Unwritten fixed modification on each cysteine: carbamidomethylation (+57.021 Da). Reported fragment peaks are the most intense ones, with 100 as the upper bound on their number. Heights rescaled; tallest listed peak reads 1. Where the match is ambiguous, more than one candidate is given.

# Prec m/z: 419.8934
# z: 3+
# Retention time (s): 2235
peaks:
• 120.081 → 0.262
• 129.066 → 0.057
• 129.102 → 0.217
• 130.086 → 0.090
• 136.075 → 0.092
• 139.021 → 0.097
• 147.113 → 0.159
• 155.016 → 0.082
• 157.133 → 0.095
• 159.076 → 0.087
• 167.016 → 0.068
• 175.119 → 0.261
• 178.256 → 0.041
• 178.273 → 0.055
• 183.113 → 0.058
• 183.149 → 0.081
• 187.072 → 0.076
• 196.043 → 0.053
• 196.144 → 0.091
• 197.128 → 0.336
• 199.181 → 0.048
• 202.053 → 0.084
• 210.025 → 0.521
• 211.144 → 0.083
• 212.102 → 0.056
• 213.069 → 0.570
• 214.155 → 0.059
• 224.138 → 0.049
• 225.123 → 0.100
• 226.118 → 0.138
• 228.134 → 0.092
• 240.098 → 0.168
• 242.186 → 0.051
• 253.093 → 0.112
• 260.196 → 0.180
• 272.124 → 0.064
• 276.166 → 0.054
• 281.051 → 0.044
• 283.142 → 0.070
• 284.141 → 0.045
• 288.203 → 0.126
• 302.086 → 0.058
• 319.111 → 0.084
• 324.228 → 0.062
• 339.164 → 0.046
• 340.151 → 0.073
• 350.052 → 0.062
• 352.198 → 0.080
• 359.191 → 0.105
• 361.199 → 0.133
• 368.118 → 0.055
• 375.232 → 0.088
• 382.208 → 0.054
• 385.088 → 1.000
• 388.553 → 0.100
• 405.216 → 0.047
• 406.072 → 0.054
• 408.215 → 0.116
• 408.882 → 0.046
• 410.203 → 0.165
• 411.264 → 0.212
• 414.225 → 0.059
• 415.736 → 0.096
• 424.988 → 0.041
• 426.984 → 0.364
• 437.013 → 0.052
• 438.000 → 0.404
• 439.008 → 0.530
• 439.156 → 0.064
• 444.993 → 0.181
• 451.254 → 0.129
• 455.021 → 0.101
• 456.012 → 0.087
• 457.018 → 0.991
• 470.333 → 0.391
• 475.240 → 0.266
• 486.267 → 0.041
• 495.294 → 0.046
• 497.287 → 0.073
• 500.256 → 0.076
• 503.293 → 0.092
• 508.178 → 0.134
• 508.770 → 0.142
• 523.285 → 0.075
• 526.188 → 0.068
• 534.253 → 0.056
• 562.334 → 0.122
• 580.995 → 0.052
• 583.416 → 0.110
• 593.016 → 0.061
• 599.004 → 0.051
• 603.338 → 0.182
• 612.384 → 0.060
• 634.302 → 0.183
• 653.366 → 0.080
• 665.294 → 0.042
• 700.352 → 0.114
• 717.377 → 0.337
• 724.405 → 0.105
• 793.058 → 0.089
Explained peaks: 175.119 (y1), 361.199 (y2), 475.240 (y3), 603.338 (y4), 717.377 (y5), 359.191 (y5++), 415.736 (y6++), 451.254 (y7++), 508.770 (y8++), 700.352 (y5-NH3), 500.256 (y8-NH3++), 224.138 (b2-H2O), 225.123 (b2-NH3), 339.164 (b3-H2O), 340.151 (b3-NH3), 410.203 (b4-H2O), 523.285 (b5-H2O), 214.155 (a2), 414.225 (precursor-NH3+++)
Proposed peptides:
- QLDALNKNWR, 99%
Mods: none | Molecular formula: C55H88N18O16 | Monoisotopic mass: 1256.6626 Da | Error: -3.3 ppm | Explained intensity: 18% | From protein: Aldo-keto reductase family 1 member A1 (Akr1a1, Q9JII6) | Position in protein: 288-297 | Neutral mass: 1256.658 Da | Order not fixed by the main ion series: Q1-L2

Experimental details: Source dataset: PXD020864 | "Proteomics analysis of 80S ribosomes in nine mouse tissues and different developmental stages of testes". The sample comes from Mus musculus. The sample: material: liver; time: adult; extract: 80S ribosome (monosome) proteins. The sample was digested using trypsin. MS2 spectra: HCD, acquired on Orbitrap Fusion Lumos.